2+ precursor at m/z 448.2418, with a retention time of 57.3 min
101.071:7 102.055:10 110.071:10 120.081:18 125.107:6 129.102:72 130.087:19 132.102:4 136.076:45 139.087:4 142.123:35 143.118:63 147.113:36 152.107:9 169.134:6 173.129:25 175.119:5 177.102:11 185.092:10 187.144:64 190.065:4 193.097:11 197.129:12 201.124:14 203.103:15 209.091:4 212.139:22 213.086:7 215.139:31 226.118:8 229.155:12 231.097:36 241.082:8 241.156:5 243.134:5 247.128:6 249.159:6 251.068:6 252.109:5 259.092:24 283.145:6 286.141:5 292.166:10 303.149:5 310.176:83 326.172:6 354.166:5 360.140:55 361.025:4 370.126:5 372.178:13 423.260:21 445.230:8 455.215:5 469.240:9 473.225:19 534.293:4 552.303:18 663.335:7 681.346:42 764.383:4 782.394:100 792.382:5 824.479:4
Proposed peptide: ITEEIYK (99%)
Modified residues: none | Molecular formula: C41H66N8O14 | Theoretical neutral mass: 894.4698 Da | Error: -0.9 ppm | Explained intensity: 68% | Bond coverage: 6 of 6 | Species: Homo sapiens | Residues the ladder does not order: none
Fragment annotation: immonium E at 102.055 | y1-18 at 129.102 | y1-17 at 130.087 | immonium Y at 136.076 | y1 at 147.113 | a2 at 187.144 | b2-18 at 197.129 | int TE-28 at 203.103 | int TE-18 at 213.086 | b2 at 215.139 | int TE at 231.097 | int EE-18 at 241.082 | int EI at 243.134 | int EE at 259.092 | y2-18 at 292.166 | y2 at 310.176 | b3-18 at 326.172 | int EEI-18 at 354.166 | int TEE at 360.140 | int EEI at 372.178 | y3 at 423.260 | a4 at 445.230 | b4-18 at 455.215 | b4 at 473.225 | y4-18 at 534.293 | y4 at 552.303 | y5-18 at 663.335 | y5 at 681.346 | y6-18 at 764.383 | y6 at 782.394

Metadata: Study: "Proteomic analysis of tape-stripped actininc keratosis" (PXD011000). This one is from Homo sapiens. Tape-stripped stratum corneum; RapiGest extraction with sonication and heating, TCEP reduction, iodoacetamide alkylation, trypsin digestion, Oasis HLB desalting; label-free LC-MS/MS on Q Exactive. Sample details: material: skin stratum corneum (tape strip); clinical group: actinic keratosis lesion. The proteins were cleaved with trypsin. Instrument used: Q Exactive. Fragmentation used: HCD.